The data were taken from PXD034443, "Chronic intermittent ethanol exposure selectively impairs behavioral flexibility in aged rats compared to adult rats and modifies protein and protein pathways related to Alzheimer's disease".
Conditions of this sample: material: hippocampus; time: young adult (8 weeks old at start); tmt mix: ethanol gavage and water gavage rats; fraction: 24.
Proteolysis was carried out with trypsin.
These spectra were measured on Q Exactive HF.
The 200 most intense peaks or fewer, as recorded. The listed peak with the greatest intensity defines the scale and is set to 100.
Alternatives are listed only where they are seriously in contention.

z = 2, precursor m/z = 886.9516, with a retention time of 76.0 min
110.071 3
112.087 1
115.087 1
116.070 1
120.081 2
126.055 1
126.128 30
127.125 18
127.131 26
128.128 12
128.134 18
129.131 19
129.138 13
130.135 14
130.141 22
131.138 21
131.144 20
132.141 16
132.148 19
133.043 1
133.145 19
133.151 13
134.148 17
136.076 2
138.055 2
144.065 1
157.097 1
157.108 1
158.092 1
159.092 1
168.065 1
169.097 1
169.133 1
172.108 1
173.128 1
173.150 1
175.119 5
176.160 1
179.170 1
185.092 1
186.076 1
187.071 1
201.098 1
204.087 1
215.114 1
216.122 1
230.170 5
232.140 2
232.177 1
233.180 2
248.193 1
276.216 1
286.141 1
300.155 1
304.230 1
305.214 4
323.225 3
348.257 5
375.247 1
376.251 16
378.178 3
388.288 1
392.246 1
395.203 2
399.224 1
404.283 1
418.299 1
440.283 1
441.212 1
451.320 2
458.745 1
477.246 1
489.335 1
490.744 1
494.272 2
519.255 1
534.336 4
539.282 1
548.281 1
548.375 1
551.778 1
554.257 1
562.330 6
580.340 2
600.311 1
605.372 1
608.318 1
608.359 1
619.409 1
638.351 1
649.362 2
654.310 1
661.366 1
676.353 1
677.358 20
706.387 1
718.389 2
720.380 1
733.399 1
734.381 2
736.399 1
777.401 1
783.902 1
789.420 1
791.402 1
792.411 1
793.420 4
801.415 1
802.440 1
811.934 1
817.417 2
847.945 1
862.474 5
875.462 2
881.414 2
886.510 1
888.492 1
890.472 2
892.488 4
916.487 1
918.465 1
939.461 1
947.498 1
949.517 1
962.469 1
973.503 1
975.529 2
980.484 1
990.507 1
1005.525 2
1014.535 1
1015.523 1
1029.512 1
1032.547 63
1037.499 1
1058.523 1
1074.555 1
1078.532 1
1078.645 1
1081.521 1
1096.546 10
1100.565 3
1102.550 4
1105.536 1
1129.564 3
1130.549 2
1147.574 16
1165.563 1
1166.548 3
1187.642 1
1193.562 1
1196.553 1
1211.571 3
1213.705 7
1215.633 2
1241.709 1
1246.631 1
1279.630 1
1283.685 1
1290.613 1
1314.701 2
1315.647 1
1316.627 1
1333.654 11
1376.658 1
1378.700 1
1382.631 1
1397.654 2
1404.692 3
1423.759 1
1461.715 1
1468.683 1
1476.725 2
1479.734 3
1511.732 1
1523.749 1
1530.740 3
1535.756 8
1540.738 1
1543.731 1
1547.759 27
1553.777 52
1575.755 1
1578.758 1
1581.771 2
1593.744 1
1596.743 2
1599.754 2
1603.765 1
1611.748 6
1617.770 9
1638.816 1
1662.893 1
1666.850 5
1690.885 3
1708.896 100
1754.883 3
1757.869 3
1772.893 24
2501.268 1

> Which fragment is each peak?
175.12 -> y1+ | 232.14 -> y2+ | 395.20 -> y3+ | 494.27 -> y4+ | 736.40 -> y6+ | 793.42 -> y7+ | 892.49 -> y8+ | 1096.55 -> y10+ | 1211.57 -> y11+ | 1397.65 -> y12+ | 376.25 -> b1+ | 562.33 -> b2+ | 677.36 -> b3+ | 734.38 -> b4+ | 881.41 -> b5+ | 980.48 -> b6+ | 1037.50 -> b7+ | 1166.55 -> b8+ | 1279.63 -> b9+ | 1378.70 -> b10+ | 157.11 -> y1-H2O+ | 158.09 -> y1-NH3+ | 215.11 -> y2-NH3+ | 378.18 -> y3-NH3+ | 477.25 -> y4-NH3+ | 718.39 -> y6-H2O+ | 875.46 -> y8-NH3+ | 975.53 -> y9-CH4SO+ | 1032.55 -> y10-CH4SO+ | 1078.53 -> y10-H2O+ | 1147.57 -> y11-CH4SO+ | 1193.56 -> y11-H2O+ | 1333.65 -> y12-CH4SO+ | 817.42 -> b5-CH4SO+ | 916.49 -> b6-CH4SO+ | 962.47 -> b6-H2O+ | 973.50 -> b7-CH4SO+ | 1102.55 -> b8-CH4SO+ | 1215.63 -> b9-CH4SO+ | 1314.70 -> b10-CH4SO+ | 1523.75 -> b11-H2O+ | 1581.77 -> b12-NH3+ | 348.26 -> a1+ | 534.34 -> a2+ | 649.36 -> a3+ | 706.39 -> a4+ | 1772.89 -> precursor+ | 286.14 -> VGE internal | 300.16 -> GEL internal | 399.22 -> VGEL internal | 112.09 -> imm R-NH3 | 136.08 -> imm Y | 159.09 -> imm W | 305.21 -> tag ion | 126.13 -> tag reporter | 127.13 -> tag reporter | 127.13 -> tag reporter | 128.13 -> tag reporter | 128.13 -> tag reporter | 129.13 -> tag reporter | 129.14 -> tag reporter | 130.14 -> tag reporter | 130.14 -> tag reporter | 131.14 -> tag reporter | 131.14 -> tag reporter | 132.14 -> tag reporter | 132.15 -> tag reporter | 133.15 -> tag reporter | 133.15 -> tag reporter | 134.15 -> tag reporter

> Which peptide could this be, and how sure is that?
* (+304.21)-AWN(+0.98)GM(+15.99)VGELVYGR: 99%

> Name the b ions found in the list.
b1, b2, b3, b4, b5, b6, b7, b8, b9 and b10.

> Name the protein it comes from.
Glutamate receptor 1 (Gria1, P19490), residues 473 to 485.

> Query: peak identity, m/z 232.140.
m/z: 232.140 | Ion: y2+ | Description: the last 2 residues (GR), charge 1+